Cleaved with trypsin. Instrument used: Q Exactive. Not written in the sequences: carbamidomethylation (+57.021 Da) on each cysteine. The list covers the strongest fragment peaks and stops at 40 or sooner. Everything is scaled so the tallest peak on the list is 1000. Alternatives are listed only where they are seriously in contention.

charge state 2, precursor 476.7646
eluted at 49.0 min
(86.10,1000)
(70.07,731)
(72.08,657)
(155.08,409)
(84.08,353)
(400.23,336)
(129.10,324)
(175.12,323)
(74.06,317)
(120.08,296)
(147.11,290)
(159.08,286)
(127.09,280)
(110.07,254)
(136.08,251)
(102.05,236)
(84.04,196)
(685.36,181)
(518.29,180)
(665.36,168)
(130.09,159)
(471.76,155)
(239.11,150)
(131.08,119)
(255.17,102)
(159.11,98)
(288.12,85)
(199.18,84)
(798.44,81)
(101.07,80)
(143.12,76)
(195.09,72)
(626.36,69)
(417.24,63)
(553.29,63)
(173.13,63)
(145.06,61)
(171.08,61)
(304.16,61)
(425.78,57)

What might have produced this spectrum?
GPLGIDPQR (prob. 0.99)

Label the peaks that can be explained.
70.07 is imm(P) | 84.04 is imm(Q-NH3) | 86.10 is imm(L/I) | 101.07 is imm(Q) | 127.09 is a2 | 155.08 is b2 | 175.12 is y1 | 400.23 is y3 | 685.36 is y6 | 798.44 is y7

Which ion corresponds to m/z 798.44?
m/z 798.44 is assigned as y7, that is, the last 7 residues (LGIDPQR), charge 1+.

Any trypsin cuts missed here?
No, none.